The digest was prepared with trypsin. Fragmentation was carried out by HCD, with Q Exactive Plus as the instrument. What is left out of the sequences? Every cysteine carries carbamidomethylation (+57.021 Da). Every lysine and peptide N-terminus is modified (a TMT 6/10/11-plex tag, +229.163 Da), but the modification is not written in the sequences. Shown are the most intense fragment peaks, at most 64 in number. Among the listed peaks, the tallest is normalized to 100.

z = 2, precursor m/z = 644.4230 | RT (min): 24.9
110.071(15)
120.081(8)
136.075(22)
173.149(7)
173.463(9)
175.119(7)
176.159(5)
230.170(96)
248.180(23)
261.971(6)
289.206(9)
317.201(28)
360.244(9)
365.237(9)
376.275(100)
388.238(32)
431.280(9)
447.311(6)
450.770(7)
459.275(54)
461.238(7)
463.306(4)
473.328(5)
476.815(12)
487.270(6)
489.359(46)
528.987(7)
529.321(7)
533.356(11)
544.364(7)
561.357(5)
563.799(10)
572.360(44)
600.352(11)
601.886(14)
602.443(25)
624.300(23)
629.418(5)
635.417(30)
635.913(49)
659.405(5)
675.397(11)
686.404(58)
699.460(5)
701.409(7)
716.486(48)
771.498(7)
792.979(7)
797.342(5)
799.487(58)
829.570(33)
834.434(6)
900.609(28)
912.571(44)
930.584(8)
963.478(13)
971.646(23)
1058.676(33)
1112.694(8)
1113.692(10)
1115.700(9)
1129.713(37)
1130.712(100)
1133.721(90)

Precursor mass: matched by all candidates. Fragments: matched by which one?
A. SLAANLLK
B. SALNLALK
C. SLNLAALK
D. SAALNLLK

Pick D, SAALNLLK.

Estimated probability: 0.99
Identified fragments: 376.275 = y1, 489.359 = y2, 602.443 = y3, 716.486 = y4, 829.570 = y5, 900.609 = y6, 971.646 = y7, 317.201 = b1, 388.238 = b2, 459.275 = b3, 572.360 = b4, 686.404 = b5, 799.487 = b6, 912.571 = b7, 699.460 = y4-NH3, 289.206 = a1, 360.244 = a2, 431.280 = a3, 544.364 = a4, 635.417 = parent-H2O^2+, 635.913 = parent-NH3^2+, 230.170 = whole tag